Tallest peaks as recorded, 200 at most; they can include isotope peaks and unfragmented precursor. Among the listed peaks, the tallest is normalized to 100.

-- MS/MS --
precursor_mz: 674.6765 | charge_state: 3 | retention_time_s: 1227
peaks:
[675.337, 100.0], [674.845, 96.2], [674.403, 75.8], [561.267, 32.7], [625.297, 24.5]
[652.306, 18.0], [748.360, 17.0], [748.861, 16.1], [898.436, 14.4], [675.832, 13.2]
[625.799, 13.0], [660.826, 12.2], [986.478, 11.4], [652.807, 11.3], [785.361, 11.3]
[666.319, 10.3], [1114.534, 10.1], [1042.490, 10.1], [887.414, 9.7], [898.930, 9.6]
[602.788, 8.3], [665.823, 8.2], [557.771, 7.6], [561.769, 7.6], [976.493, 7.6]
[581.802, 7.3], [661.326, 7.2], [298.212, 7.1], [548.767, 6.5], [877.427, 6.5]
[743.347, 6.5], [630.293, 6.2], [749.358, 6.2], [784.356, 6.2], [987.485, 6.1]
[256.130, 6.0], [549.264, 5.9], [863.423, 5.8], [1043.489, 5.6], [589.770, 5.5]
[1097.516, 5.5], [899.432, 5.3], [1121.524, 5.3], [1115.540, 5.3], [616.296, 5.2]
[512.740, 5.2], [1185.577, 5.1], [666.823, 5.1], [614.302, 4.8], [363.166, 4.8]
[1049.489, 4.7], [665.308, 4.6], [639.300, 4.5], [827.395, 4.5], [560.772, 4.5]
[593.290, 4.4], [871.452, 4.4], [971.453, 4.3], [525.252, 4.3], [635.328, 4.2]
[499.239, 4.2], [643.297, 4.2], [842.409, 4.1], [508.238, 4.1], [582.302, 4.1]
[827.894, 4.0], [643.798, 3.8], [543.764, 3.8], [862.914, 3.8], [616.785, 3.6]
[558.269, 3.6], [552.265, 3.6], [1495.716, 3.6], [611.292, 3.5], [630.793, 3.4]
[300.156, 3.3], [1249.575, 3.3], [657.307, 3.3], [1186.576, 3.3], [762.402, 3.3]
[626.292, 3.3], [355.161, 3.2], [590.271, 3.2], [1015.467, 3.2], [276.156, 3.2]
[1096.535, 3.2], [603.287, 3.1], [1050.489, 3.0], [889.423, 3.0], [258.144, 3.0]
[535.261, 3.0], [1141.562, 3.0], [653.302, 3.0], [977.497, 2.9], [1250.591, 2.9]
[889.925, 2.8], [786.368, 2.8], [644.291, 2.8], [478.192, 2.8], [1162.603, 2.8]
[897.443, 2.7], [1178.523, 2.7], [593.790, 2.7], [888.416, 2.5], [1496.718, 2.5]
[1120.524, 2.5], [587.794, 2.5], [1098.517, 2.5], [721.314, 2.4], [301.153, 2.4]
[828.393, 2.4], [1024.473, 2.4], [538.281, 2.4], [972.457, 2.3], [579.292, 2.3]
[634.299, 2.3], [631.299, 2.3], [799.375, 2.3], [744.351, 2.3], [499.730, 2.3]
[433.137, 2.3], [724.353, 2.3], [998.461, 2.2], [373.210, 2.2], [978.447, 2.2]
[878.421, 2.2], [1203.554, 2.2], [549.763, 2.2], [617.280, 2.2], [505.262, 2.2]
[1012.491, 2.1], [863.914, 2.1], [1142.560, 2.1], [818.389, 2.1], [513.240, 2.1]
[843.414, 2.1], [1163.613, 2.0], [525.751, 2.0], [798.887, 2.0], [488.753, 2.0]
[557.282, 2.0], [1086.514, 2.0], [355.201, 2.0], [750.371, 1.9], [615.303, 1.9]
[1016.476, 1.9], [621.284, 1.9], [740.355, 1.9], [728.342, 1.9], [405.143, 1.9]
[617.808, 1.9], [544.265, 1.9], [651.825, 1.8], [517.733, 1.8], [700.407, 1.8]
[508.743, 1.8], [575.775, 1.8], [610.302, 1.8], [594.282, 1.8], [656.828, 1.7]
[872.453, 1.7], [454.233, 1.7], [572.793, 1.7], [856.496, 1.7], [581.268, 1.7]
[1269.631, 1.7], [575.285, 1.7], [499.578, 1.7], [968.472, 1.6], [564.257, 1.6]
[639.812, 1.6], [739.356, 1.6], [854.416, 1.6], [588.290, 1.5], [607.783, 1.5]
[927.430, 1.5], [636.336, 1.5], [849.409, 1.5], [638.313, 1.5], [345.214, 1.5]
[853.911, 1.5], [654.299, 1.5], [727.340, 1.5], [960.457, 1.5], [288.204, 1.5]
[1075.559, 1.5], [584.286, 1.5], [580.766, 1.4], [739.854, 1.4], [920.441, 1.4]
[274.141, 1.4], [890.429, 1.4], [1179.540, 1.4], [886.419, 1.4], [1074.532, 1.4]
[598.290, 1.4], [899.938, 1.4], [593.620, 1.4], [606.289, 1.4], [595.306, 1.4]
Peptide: ILAAGTPEQVAEVEGSHTGR
Posterior probability: 99%
Formula: C85H140N26O31
Matched intensity: 20%
Protein: UvrABC system protein A (uvrA, Q1D945)
Location: 917-936
Residues the ladder does not order: P7-E8, S16-R20
Ions assigned: 256.130 -> int(GTP), 298.212 -> b3, 300.156 -> int(VAE), 301.153 -> int(AAGT), 355.161 -> int(PEQ), 363.166 -> y7-H2O^2+, 454.233 -> int(PEQV), 512.740 -> y10-H2O^2+, 513.240 -> y10-H2O^2+ 13C, 557.282 -> y5, 614.302 -> y6, 615.303 -> y6 13C, 739.356 -> y14-H2O^2+, 739.854 -> y14-H2O^2+ 13C, 740.355 -> y14-H2O^2+ 13C2, 743.347 -> y7, 744.351 -> y7 13C, 748.360 -> y14^2+, 748.861 -> y14^2+ 13C, 749.358 -> y14^2+ 13C2, 798.887 -> y15^2+, 818.389 -> y16-H2O^2+, 827.395 -> y16^2+, 827.894 -> y16^2+ 13C, 828.393 -> y16^2+ 13C2, 842.409 -> y8, 843.414 -> y8 13C, 853.911 -> y17-H2O^2+, 854.416 -> y17-H2O^2+ 13C, 862.914 -> y17^2+, 863.423 -> y17^2+ 13C, 889.423 -> y18-H2O^2+, 889.925 -> y18-H2O^2+ 13C, 890.429 -> y18-H2O^2+ 13C2, 898.436 -> y18^2+, 898.930 -> y18^2+ 13C, 899.432 -> y18^2+ 13C2, 899.938 -> y18^2+ 13C3, 971.453 -> y9, 972.457 -> y9 13C, 1024.473 -> y10-H2O, 1042.490 -> y10, 1043.489 -> y10 13C, 1141.562 -> y11, 1142.560 -> y11 13C, 1162.603 -> b12-H2O, 1163.613 -> b12-H2O 13C, 1269.631 -> y12, 1495.716 -> y14, 1496.718 -> y14 13C
Further peaks fit a co-eluting peptide: DLPHYEATFEK [z=2] - 276.156 -> y2, 595.306 -> y5, 626.292 -> b5, 724.353 -> y6, 887.414 -> y7, 1121.524 -> y9

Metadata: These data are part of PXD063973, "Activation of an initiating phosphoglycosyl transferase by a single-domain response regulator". The sample was obtained from Myxococcus xanthus DK 1622. The sample: strain: DK1622 background; material: cells. Digest: trypsin. MS2 spectra: HCD, acquired on Orbitrap Exploris 480.